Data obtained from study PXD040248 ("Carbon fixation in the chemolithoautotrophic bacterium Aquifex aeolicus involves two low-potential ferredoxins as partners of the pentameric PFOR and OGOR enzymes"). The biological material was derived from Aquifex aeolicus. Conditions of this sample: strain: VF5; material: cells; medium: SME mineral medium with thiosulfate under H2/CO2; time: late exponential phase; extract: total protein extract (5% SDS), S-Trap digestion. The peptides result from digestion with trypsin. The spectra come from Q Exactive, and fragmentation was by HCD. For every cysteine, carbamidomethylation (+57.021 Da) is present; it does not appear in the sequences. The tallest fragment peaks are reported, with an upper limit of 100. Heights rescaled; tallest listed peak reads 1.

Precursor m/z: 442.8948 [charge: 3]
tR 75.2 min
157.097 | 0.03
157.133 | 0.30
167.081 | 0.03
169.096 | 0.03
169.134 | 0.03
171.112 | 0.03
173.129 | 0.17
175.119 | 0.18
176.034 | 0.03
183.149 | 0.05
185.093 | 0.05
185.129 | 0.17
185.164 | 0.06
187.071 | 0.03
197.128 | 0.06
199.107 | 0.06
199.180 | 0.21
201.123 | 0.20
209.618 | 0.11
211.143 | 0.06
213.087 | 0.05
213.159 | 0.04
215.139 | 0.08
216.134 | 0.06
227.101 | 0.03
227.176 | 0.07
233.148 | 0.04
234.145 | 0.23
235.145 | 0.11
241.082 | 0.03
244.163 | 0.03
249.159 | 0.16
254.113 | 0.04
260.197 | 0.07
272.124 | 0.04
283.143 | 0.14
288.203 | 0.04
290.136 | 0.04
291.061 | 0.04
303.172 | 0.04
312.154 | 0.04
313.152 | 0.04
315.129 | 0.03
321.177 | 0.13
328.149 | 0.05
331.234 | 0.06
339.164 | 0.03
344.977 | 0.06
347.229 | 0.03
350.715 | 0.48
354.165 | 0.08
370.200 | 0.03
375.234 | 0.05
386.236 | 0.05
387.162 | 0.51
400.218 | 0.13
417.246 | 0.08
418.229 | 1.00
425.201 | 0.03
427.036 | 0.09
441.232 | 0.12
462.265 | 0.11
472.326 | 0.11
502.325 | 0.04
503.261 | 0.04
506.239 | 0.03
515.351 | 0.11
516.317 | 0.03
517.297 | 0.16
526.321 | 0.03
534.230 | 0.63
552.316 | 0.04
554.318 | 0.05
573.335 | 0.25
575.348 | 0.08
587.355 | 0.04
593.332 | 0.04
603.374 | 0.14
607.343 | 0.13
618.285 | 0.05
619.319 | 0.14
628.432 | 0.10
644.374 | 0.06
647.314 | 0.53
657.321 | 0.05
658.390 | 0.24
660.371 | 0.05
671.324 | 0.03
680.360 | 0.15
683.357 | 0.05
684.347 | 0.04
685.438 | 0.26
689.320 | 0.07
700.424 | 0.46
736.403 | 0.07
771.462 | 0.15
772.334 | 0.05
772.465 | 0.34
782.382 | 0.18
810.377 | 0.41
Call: RDDFLYVPSSK
Match confidence: high
Mods: none | Calculated monoisotopic mass: 1325.6616 Da | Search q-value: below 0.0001 | From protein: Small ribosomal subunit protein uS8 (rpsH, O67566) | Protein positions: 21-31 | Precursor neutral mass: 1325.663 Da | Stretches of unproven order: R1-D3, S10-K11
Peaks accounted for:
- 234.145: y2
- 321.177: y3
- 418.229: y4
- 209.618: y4++
- 517.297: y5
- 680.360: y6
- 387.162: b3
- 534.230: b4
- 647.314: b5
- 810.377: b6
- 216.134: y2-H2O
- 400.218: y4-H2O
- 506.239: a4
- 619.319: a5
- 782.382: a6
- 254.113: int PSS-H2O
- 272.124: int PSS